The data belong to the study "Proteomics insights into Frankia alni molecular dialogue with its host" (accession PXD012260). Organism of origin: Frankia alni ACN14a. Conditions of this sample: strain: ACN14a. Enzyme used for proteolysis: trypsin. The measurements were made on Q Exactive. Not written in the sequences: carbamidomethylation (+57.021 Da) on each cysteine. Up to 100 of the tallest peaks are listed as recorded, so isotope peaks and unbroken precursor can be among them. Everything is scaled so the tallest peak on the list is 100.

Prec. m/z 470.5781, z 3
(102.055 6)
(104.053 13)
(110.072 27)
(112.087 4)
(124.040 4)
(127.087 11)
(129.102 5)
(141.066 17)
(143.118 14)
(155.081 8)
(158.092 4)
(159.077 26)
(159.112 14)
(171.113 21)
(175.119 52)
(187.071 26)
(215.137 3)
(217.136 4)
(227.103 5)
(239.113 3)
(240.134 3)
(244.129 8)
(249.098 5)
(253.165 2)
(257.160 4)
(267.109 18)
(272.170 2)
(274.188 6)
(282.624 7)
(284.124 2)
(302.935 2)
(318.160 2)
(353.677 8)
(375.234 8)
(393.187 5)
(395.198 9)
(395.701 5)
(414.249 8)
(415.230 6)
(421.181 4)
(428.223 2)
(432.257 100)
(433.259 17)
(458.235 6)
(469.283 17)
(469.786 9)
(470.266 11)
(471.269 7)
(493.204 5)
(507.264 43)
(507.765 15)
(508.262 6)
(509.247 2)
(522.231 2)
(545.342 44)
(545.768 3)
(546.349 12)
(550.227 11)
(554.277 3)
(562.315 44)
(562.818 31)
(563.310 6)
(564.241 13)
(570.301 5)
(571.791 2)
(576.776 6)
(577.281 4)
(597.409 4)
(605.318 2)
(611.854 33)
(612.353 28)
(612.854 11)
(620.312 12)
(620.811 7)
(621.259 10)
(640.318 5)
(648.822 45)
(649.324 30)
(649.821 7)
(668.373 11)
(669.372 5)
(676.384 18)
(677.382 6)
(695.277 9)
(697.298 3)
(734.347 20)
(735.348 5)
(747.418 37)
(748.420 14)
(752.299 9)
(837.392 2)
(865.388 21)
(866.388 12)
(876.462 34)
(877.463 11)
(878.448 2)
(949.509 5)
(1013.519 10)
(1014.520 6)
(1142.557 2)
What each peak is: 102.055 (immonium E); 104.053 (immonium M); 110.072 (immonium H); 112.087 (immonium R-NH3); 127.087 (int GP-CO); 141.066 (int GT-H2O); 143.118 (a2); 155.081 (int GP); 158.092 (y1-NH3); 159.077 (int GT); 171.113 (b2); 175.119 (y1); 227.103 (int PE); 239.113 (int EH-CO); 249.098 (int EH-H2O); 257.160 (y2-NH3); 267.109 (int EH); 274.188 (y2); 284.124 (int GPE); 375.234 (y3); 414.249 (y4-H2O); 415.230 (y4-NH3); 421.181 (int GPEH); 432.257 (y4); 433.259 (y4 isotope); 493.204 (int PEHE); 507.264 (y9++); 507.765 (y9++ isotope); 508.262 (y9++ 2nd isotope); 509.247 (b10-H2O++); 545.342 (y5); 546.349 (y5 isotope); 564.241 (int PEHEA); 571.791 (y10++); 620.312 (y11++); 620.811 (y11++ isotope); 648.822 (y12++); 649.324 (y12++ isotope); 649.821 (y12++ 2nd isotope); 676.384 (y6); 677.382 (y6 isotope); 695.277 (int PEHEAM); 734.347 (b7); 735.348 (b7 isotope); 747.418 (y7); 748.420 (y7 isotope); 837.392 (a8); 865.388 (b8); 866.388 (b8 isotope); 876.462 (y8); 877.463 (y8 isotope); 1013.519 (y9); 1014.520 (y9 isotope); 1142.557 (y10)
Best candidate: LGPEHEAMIGTVR (confidence 0.99)
Theoretical neutral mass: 1408.7133 Da | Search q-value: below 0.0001 | Residues whose order the peaks leave open: none